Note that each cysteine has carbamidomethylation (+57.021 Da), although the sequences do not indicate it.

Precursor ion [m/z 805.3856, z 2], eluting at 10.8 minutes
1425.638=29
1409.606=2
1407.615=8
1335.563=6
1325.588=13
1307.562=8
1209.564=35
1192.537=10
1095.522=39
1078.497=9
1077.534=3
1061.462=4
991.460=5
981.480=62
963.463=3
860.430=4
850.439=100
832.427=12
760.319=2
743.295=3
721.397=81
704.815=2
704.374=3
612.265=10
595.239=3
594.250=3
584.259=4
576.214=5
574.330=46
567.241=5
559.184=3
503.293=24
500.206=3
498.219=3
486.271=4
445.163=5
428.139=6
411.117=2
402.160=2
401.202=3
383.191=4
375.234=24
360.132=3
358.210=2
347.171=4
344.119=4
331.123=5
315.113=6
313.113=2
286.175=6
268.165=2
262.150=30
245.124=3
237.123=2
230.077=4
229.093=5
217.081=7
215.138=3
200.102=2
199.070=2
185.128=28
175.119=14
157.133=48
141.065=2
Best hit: ALTDNNMEFAQISR
Match confidence: 0.99
Runners-up: none in contention
PTMs: none; Chemical formula: C67H108N20O24S; Theoretical neutral mass: 1608.7566 Da; Precursor error: +0.0 ppm; Share of listed intensity explained: 88%; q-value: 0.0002; Residues whose order the peaks leave open: A1-L2
Ions assigned: {"175.119": "y1+", "262.150": "y2+", "375.234": "y3+", "503.293": "y4+", "574.330": "y5+", "721.397": "y6+", "850.439": "y7+", "981.480": "y8+", "1095.522": "y9+", "1209.564": "y10+", "1425.638": "y12+", "185.128": "b2+", "286.175": "b3+", "401.202": "b4+", "245.124": "y2-NH3+", "358.210": "y3-NH3+", "486.271": "y4-NH3+", "704.374": "y6-NH3+", "832.427": "y7-H2O+", "963.463": "y8-H2O+", "1078.497": "y9-NH3+", "1192.537": "y10-NH3+", "1307.562": "y11-NH3+", "704.815": "y12-NH3++", "268.165": "b3-H2O+", "383.191": "b4-H2O+", "498.219": "b5-NH3+", "612.265": "b6-NH3+", "743.295": "b7-NH3+", "157.133": "a2+", "199.070": "internal-TD-H2O", "200.102": "internal-AQ", "215.138": "internal-LT", "217.081": "internal-TD", "229.093": "internal-NN", "230.077": "internal-DN", "313.113": "internal-TDN-H2O", "331.123": "internal-TDN", "344.119": "internal-DNN", "347.171": "internal-FAQ", "360.132": "internal-NNM", "445.163": "internal-TDNN"}

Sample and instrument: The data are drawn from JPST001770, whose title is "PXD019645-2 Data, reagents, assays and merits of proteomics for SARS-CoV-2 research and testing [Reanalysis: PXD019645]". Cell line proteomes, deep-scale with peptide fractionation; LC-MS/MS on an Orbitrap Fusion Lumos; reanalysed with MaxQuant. Enzyme: trypsin. Mass spectrometer used: Orbitrap Fusion Lumos.